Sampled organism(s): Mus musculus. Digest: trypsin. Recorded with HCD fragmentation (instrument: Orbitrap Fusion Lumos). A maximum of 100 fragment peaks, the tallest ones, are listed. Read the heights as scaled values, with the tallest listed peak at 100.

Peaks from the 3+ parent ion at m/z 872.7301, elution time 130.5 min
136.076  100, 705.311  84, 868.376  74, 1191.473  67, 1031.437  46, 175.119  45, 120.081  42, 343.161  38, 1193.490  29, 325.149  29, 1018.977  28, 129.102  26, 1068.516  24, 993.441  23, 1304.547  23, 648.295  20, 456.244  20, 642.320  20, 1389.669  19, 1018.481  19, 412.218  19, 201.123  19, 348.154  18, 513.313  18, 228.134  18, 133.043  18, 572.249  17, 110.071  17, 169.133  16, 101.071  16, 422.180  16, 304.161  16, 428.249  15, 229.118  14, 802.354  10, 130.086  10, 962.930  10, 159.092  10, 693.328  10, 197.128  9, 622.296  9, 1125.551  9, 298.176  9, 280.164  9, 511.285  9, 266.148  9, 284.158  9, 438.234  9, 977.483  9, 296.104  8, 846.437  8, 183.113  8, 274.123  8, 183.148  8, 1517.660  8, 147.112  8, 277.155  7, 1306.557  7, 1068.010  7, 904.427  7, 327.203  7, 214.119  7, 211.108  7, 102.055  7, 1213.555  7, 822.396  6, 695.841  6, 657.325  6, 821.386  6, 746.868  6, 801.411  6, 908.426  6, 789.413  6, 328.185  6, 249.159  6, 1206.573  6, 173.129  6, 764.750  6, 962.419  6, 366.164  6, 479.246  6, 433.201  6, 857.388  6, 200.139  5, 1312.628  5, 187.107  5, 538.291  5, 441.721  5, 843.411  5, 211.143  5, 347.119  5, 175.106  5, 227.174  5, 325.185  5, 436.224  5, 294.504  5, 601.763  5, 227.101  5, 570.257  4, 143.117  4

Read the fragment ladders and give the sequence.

The precursor appears at m/z 872.7301 with charge 3+; its neutral mass is 2615.168 Da.

Reading the y ions from the C-terminus, with water plus a proton (19.018) as the start:
y1 175.119: +156.101 = R
y2 304.161: +129.042 = E
y3 433.201: +129.040 = E
y5 648.295: +215.094 = a gap (could be N + T, or Q + S, in either order)
y6 705.311: +57.016 = G
y7 868.376: +163.065 = Y
y8 1031.437: +163.061 = Y
y9 1191.473: +160.036 = C(+57.02)
y10 1304.547: +113.074 = L/I
y12 1517.660: +213.113 = a gap (could be G + R, or N + V, in either order)
Last y ion to MH+: 1098.52 = a gap, not read here

Reading from the N-terminal end, the b series starts at a proton (1.007):
b2 229.118: +228.111 = a gap (could be D + L/I, or E + V, or M + P, in either order)
b3 343.161: +114.043 = N
b4 456.244: +113.083 = L/I
b5 642.320: +186.076 = W
b6 802.354: +160.034 = C(+57.02)
b? 1213.555: +411.201 = a gap, not read here
b? 1312.628: +99.073 = V

The complement of y 1517.660 lies 297.17 from b 802.354: a gap, not read here
The complement of y 1517.660 lies 114.03 from b 1213.555: N

What the steps support is <228.111>NLWC[+57.0215]<297.17>NVLC[+57.0215]YYG<215.094>EER; they leave the rest open. L is written for L/I.

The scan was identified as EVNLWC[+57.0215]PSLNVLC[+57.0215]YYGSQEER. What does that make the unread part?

- EV: calculated 228.111, observed 228.111
- PSL: calculated 297.169, observed 297.17
- SQ: calculated 215.091, observed 215.094
Whole peptide: calculated 2615.178 Da, measured 2615.168.

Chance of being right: 99%
Identified fragments: Q immonium (101.071); a1 (102.055); C(cam) immonium (133.043); Y immonium (136.076); W immonium (159.092); y1 (175.119); internal NL-CO (200.139); a2 (201.123); b2-H2O (211.108); internal VN (214.119); internal NL (228.134); b2 (229.118); internal LC[+57.0215] (274.123); internal PSL-H2O (280.164); internal PSL (298.176); y2 (304.161); b3-H2O (325.149); internal VNL (327.203); b3 (343.161); internal PSLN (412.218); a4 (428.249); y3 (433.201); b4-H2O (438.234); b4 (456.244); internal PSLNV (511.285); b5 (642.320); y5 (648.295); y6 (705.311); b6 (802.354); y7 (868.376); y8 (1031.437); y9 (1191.473); b10 (1213.555); y10 (1304.547); b11 (1312.628); y12 (1517.660)
Probable co-eluting peptide: TTYLVLDEGDRM[+15.9949]LDMGFEPQIR/3 at m/z 872.42, with b3 (366.164); b4 (479.246); y4 (513.313); y8 (977.483)